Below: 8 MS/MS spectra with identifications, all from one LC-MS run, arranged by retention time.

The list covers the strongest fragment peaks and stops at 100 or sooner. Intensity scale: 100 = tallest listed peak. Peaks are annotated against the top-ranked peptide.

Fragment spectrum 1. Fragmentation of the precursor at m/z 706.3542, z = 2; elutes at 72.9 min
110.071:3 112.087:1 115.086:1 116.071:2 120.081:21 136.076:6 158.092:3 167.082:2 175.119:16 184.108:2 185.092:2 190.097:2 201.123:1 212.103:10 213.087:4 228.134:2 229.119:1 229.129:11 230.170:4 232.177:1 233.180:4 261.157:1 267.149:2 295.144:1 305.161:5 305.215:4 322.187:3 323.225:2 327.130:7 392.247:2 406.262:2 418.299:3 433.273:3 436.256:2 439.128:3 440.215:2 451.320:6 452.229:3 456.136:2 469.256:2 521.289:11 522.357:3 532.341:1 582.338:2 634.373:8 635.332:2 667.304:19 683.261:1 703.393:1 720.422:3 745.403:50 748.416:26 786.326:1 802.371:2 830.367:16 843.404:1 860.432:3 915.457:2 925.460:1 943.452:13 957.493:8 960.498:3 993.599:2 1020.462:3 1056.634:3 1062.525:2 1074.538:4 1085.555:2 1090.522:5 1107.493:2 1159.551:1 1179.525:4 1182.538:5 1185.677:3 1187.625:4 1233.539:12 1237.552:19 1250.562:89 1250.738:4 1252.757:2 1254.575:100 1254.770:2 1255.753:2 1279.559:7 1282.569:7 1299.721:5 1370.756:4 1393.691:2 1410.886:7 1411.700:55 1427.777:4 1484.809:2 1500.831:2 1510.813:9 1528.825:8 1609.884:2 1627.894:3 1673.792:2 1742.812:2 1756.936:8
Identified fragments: y1 +R 175.119, y2 +F 322.187, y3 +F 469.256, y4 +L 582.338, y5 +Y 745.403, y6 +D 860.432, y7 +C(cam) 1020.462, b1 +(tmtpro)-S 392.247, b3 +C(cam)D 667.304, b4 +Y 830.367, b5 +L 943.452, b6 +F 1090.522, y1-NH3 158.092, y2-NH3 305.161, y3-NH3 452.229, y6-NH3 843.404, a4 802.371, a5 915.457, a6 1062.525, prec 1411.700, C(cam)DY internal 439.128, imm(R-NH3) 112.087, imm(F) 120.081, imm(Y) 136.076, whole tag 305.215
Proposed peptide: (tmtpro)-SC(cam)DYLFFR (0.99)

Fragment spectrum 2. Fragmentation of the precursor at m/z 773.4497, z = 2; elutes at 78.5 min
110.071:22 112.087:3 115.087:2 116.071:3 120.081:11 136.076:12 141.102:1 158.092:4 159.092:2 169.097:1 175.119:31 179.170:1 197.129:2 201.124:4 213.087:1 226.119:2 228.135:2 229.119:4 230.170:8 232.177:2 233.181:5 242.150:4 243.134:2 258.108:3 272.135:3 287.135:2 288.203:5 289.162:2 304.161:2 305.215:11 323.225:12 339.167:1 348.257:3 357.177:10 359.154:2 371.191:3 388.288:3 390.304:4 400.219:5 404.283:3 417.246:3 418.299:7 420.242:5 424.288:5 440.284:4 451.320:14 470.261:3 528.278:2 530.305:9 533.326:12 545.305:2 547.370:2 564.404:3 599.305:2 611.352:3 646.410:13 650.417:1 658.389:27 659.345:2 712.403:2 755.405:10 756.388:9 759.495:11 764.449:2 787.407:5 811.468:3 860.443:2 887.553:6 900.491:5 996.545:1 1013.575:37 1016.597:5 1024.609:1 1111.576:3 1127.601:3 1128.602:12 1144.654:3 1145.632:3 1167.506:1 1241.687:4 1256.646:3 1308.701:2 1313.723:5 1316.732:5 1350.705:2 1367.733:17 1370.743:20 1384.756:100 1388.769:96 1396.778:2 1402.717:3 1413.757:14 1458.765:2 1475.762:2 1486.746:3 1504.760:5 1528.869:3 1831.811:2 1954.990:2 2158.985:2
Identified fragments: y1 +R 175.119, y2 +N 289.162, y4 +QL 530.305, y5 +E 659.345, y6 +Q 787.407, y7 +L 900.491, y8 +L 1013.575, y9 +D 1128.602, b1 +(tmtpro)-L 418.299, b2 +D 533.326, b3 +L 646.410, b4 +L 759.495, b5 +Q 887.553, b6 +E 1016.597, b7 +Q 1144.654, y1-NH3 158.092, y2-NH3 272.135, y8-NH3 996.545, y9-NH3 1111.576, a1 390.304, prec-H2O++ 764.449, LQE internal 371.191, DLLQ internal 470.261, imm(R-NH3) 112.087, whole tag 305.215
Proposed peptide: (tmtpro)-LDLLQEQLNR (0.99)

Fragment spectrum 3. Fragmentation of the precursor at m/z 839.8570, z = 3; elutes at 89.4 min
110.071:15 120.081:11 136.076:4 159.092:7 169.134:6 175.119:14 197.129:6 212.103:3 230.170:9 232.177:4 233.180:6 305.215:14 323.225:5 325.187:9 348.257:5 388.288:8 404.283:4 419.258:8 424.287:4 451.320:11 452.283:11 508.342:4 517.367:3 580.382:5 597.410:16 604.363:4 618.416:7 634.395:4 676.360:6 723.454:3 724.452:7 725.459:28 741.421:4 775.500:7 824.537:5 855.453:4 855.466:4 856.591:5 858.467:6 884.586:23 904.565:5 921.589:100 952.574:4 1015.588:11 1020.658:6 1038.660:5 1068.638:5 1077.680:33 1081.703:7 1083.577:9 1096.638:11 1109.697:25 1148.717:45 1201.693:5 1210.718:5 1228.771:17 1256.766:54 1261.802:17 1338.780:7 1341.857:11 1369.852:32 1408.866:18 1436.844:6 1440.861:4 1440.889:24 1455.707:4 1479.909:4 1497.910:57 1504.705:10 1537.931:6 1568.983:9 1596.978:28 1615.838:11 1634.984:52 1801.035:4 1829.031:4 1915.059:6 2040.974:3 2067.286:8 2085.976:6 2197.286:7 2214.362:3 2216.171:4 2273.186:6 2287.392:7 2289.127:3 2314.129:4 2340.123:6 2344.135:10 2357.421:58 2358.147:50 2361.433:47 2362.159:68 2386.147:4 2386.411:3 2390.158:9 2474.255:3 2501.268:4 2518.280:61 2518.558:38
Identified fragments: y1 +R 175.119, y5 597.410, y7 +VQ 824.537, y8 +P 921.589, y9 +V 1020.658, y10 +G 1077.680, y11 +A 1148.717, y12 +I 1261.802, y13 +F 1408.866, y14 +A 1479.909, b1 +(tmtpro)-F 452.283, b2 +K(tmtpro) 884.586, b4 +PG 1038.660, b5 +A 1109.697, b6 +F 1256.766, b7 +I 1369.852, b8 +A 1440.889, b9 +G 1497.910, b10 +V 1596.978, y5-NH3 580.382, y8-NH3 904.565, b13-NH3++ 952.574, a1 424.287, a2 856.591, a5 1081.703, a6 1228.771, a7 1341.857, a10 1568.983, VP-CO internal 169.134, VP internal 197.129, PVQ internal 325.187, PVQPVL internal 634.395, imm(F) 120.081, whole tag 305.215
Proposed peptide: (tmtpro)-FK(tmtpro)PGAFIAGVPVQPVLIR (0.99)

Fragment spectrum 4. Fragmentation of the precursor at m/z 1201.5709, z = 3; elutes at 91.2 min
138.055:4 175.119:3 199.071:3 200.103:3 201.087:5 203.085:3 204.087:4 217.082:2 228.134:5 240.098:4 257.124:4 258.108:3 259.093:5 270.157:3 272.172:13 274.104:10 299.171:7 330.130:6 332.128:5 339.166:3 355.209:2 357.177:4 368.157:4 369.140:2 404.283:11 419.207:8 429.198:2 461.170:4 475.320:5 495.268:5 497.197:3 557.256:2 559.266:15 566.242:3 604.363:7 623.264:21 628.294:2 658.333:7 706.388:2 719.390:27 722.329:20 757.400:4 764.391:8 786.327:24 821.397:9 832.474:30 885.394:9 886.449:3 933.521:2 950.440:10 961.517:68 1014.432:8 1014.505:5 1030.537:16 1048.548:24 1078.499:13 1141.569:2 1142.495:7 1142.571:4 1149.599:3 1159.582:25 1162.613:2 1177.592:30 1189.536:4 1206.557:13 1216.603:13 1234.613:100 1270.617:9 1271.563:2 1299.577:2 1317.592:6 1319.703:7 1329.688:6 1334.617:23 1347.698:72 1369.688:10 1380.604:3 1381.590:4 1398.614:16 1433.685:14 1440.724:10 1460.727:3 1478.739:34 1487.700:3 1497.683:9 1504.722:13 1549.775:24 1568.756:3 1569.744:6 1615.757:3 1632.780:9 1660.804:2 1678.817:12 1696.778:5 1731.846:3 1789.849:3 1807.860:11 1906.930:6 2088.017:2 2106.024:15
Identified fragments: y1 +R 175.119, y2 +P 272.172, y3 +M(ox) 419.207, y4 +M(ox) 566.242, y5 +G 623.264, y6 +Y 786.327, y7 +V 885.394, y8 +E 1014.432, y9 +Q 1142.495, y11 +QQ 1398.614, y12 +V 1497.683, y14 +QA 1696.778, b1 +(tmtpro)-V 404.283, b2 +A 475.320, b3 +E 604.363, b4 +D 719.390, b5 +L 832.474, b6 +E 961.517, b7 +S 1048.548, b8 +E 1177.592, b9 +G 1234.613, b10 +L 1347.698, b11 +M 1478.739, b12 +A 1549.775, b13 +E 1678.817, b14 +E 1807.860, b15 +V 1906.930, b17 +QA 2106.024, y3-CH4SO 355.209, y5-CH4SO 559.266, y6-CH4SO 722.329, y7-CH4SO 821.397, y8-CH4SO 950.440, y9-CH4SO 1078.499, y10-CH4SO 1206.557, y11-CH4SO 1334.617, y11-H2O 1380.604, y11-NH3 1381.590, y12-CH4SO 1433.685, y13-CH4SO 1504.722, y14-CH4SO 1632.780, y15-CH4SO 1731.846, b7-H2O 1030.537, b8-H2O 1159.582, b9-H2O 1216.603, b10-H2O 1329.688, b11-H2O 1460.727, b13-H2O 1660.804, b14-H2O 1789.849, b17-H2O 2088.017, a6 933.521, a8 1149.599, a10 1319.703, ES-H2O internal 199.071, QA internal 200.103, AE internal 201.087, MA internal 203.085, ES internal 217.082, VQ internal 228.134, QE-H2O internal 240.098, QQ internal 257.124, QE internal 258.108, EE internal 259.093, SEG internal 274.104, VQA internal 299.171, AEE internal 330.130, MAE internal 332.128, EVQ-H2O internal 339.166, EVQ internal 357.177, AEDL internal 429.198, MAEE internal 461.170
Proposed peptide: (tmtpro)-VAEDLESEGLMAEEVQAVQQQEVYGM(ox)M(ox)PR (0.99)

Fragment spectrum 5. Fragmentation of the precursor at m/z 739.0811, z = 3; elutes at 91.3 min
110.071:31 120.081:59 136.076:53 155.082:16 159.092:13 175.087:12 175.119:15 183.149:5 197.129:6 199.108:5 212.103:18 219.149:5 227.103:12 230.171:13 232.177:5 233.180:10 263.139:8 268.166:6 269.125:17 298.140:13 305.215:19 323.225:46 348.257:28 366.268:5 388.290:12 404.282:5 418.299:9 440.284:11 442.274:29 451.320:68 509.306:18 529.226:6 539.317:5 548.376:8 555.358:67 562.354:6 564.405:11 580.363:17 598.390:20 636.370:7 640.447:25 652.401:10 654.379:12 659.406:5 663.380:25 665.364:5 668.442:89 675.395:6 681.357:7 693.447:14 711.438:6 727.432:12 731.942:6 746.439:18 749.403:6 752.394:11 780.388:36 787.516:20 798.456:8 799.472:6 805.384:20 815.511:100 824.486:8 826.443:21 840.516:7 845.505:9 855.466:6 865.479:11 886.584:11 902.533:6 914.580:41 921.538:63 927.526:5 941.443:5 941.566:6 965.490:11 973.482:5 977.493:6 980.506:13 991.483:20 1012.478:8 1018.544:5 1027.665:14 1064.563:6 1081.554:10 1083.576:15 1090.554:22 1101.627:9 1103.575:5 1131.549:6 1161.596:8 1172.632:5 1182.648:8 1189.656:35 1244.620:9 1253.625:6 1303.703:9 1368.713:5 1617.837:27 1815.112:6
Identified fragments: y1 +K(tmtpro) 451.320, y2 +E 580.363, y3 +L 693.447, y4 +F 840.516, y5 +T 941.566, b3 +(tmtpro)-QMT 665.364, b4 +D 780.388, b6 +PN 991.483, b7 +V 1090.554, b8 +A 1161.596, y2-H2O 562.354, b6-H2O 973.482, a4 752.394, imm(F) 120.081, whole tag 305.215
Proposed peptide: (tmtpro)-QMTDPNVALTFLEK(tmtpro) (0.99)

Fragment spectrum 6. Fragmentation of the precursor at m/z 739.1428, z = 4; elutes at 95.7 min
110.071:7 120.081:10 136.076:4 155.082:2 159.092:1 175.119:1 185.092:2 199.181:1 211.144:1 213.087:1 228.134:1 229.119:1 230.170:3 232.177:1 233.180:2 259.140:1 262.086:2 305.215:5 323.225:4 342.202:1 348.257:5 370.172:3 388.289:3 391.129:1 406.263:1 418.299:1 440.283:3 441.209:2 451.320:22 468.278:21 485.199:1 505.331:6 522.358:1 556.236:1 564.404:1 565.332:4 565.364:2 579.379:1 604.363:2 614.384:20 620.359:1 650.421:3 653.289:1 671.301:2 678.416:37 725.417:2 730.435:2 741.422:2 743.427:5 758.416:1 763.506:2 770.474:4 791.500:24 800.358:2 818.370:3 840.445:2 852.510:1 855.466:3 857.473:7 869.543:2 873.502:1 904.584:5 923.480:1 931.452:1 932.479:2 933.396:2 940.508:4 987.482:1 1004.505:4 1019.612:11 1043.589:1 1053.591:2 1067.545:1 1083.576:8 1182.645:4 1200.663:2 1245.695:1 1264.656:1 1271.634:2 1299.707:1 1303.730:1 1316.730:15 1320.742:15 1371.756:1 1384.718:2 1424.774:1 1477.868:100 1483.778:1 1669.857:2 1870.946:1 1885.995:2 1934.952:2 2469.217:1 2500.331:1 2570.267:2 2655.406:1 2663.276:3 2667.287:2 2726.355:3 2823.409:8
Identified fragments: y1 +K(tmtpro) 451.320, y2 +Y 614.384, y3 +E 743.427, y4 +N 857.473, y5 +M(ox) 1004.505, y7 +FI 1264.656, y14 1934.952, b1 +(tmtpro)-Y 468.278, b2 +P 565.332, b3 +L 678.416, b4 +I 791.500, b5 +I 904.584, b6 +D 1019.612, y3-H2O 725.417, y4-NH3 840.445, y5-CH4SO 940.508, y5-NH3 987.482, y6-CH4SO 1053.591, y7-CH4SO 1200.663, y14-CH4SO 1870.946, b10-NH3 1371.756, a1 440.283, a3 650.421, a4 763.506, IID internal 342.202, PSGQ internal 370.172, M(ox)NE internal 391.129, PSGQA internal 441.209, imm(F) 120.081, imm(Y) 136.076, whole tag 305.215
Proposed peptide: (tmtpro)-YPLIIDPSGQATEFIM(ox)NEYK(tmtpro) (0.99)

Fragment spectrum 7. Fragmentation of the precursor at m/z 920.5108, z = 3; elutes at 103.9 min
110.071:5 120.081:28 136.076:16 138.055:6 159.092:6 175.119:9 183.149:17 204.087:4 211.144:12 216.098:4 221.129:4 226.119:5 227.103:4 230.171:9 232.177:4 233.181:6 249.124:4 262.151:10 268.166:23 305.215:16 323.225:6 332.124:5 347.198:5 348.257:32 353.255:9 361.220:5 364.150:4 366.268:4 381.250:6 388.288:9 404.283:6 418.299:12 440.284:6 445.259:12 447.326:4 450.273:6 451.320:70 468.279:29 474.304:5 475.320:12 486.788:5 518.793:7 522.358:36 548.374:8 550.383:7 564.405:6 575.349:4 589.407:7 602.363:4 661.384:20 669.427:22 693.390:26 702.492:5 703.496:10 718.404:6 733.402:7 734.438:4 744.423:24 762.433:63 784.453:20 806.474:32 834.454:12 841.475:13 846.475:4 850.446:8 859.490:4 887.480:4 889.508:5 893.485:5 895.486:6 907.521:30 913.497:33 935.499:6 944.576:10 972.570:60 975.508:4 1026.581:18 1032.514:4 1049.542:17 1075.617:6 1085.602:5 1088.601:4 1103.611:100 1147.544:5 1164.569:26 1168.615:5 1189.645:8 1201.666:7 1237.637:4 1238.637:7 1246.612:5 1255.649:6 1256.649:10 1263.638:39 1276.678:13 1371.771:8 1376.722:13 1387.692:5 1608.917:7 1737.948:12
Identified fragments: y1 +K(tmtpro) 451.320, y2 +A 522.358, y3 +F 669.427, y4 +D 784.453, y5 +E 913.497, y6 +I 1026.581, y7 +Y 1189.645, y8 +S 1276.678, b2 +(tmtpro)-GI 475.320, b4 +GE 661.384, b5 +T 762.433, b6 +P 859.490, b7 +I 972.570, b8 +M 1103.611, y5-H2O 895.486, b5-H2O 744.423, b6-H2O 841.475, b8-H2O 1085.602, a2 447.326, a5 734.438, a7 944.576, a8 1075.617, PI-CO internal 183.149, PI internal 211.144, PLG internal 268.166, PLGI internal 381.250, PLGIS internal 468.279, imm(F) 120.081, imm(Y) 136.076, whole tag 305.215
Proposed peptide: (tmtpro)-GIGETPIMPLGISYIEDFAK(tmtpro) (0.98)

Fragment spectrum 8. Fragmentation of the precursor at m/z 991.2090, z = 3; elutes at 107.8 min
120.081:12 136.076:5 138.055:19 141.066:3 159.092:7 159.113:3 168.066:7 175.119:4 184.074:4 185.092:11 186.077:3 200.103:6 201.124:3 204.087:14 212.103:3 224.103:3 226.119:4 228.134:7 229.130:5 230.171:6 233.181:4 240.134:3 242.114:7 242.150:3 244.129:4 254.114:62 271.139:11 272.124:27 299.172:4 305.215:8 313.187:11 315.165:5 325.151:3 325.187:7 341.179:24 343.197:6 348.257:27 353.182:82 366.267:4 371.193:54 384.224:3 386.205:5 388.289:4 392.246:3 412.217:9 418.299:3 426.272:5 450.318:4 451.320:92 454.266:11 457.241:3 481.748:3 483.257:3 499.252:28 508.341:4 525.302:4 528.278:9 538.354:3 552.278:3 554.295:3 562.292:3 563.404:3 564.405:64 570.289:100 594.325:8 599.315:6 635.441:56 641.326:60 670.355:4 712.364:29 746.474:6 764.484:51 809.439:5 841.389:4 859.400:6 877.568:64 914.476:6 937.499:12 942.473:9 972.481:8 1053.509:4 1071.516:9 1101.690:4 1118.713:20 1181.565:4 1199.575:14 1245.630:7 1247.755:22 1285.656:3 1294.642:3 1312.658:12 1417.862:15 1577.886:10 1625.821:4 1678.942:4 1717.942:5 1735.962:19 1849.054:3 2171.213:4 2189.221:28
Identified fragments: y1 +K(tmtpro) 451.320, y2 +L 564.405, y3 +A 635.441, y4 +E 764.484, y5 +L 877.568, y7 +QI 1118.713, y8 +E 1247.755, y10 +GL 1417.862, y11 +C(cam) 1577.886, y12 +T 1678.942, y13 +G 1735.962, y14 +L 1849.054, y18 2189.221, b2 +(ac)-AA 185.092, b3 +S 272.124, b4 +V 371.193, b5 +Q 499.252, b6 +A 570.289, b7 +A 641.326, b8 +A 712.364, y4-H2O 746.474, y7-NH3 1101.690, y13-H2O 1717.942, y18-H2O 2171.213, b3-H2O 254.114, b4-H2O 353.182, b6-H2O 552.278, a3 244.129, a4 343.197, QA internal 200.103, PSG-H2O internal 224.103, VQ internal 228.134, AAP internal 240.134, PSG internal 242.114, QI internal 242.150, QAA internal 271.139, VQA internal 299.172, SVQ internal 315.165, ASVQ internal 386.205, PSGVL internal 454.266, whole tag 305.215
Proposed peptide: (ac)-AASVQAAAAPSGVLGTC(cam)GLEQILEALK(tmtpro) (0.99)

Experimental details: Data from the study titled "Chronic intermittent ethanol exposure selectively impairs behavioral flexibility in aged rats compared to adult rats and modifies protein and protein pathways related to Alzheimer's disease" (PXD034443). The sample under study is from Rattus norvegicus. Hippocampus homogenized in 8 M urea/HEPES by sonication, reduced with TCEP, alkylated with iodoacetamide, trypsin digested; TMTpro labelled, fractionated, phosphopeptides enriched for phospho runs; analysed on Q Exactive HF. The sample: material: hippocampus; time: aged (70 weeks old at start); tmt mix: ethanol gavage and water gavage rats; fraction: 7. The protein sample was treated with trypsin for digestion. For these measurements the instrument was Q Exactive HF.